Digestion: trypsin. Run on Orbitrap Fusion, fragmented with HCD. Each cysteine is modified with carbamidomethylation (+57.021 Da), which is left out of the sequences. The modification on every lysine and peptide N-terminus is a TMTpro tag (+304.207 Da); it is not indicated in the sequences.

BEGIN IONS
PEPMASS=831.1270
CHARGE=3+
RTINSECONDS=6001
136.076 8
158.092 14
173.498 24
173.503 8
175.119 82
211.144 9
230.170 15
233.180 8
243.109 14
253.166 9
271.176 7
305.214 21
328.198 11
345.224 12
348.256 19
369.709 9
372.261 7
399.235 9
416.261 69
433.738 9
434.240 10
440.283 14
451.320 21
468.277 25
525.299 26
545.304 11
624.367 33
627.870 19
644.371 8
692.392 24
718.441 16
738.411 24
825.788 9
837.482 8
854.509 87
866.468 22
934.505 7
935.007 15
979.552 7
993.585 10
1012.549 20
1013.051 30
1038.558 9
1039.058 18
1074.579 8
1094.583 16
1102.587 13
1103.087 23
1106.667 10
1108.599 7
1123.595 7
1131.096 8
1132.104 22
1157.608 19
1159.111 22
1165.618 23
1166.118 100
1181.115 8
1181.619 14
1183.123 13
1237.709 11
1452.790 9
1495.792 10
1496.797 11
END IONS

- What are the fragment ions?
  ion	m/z
y1	175.119
y3	345.224
y4	416.261
y5	545.304
y6	644.371
y8	854.509
y11++	627.870
y12++	692.392
y16++	934.505
y18++	1012.549
b1	468.277
b2	525.299
b3	624.367
b4	738.411
b5	866.468
b6	979.552
b7	1108.599
b15++	1038.558
b17++	1102.587
y1-NH3	158.092
y2-NH3	271.176
y3-NH3	328.198
y4-NH3	399.235
y8-NH3	837.482
y9-NH3	993.585
y10-NH3	1106.667
y11-NH3	1237.709
y13-NH3	1495.792
a1	440.283
int PL	211.144
int NQ	243.109
immonium Y	136.076
intact tag	305.214
y16++ isotope	935.007
y18++ isotope	1013.051
b15++ isotope	1039.058
b17++ isotope	1103.087
y13-NH3 isotope	1496.797

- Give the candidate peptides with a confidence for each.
  YGVNQLEEMLRPLVEAGLR
ID confidence: 99%
Close rivals: nothing close

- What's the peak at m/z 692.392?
  What appears at m/z 692.392 is y12++, namely the last 12 residues (EMLRPLVEAGLR), charge 2+.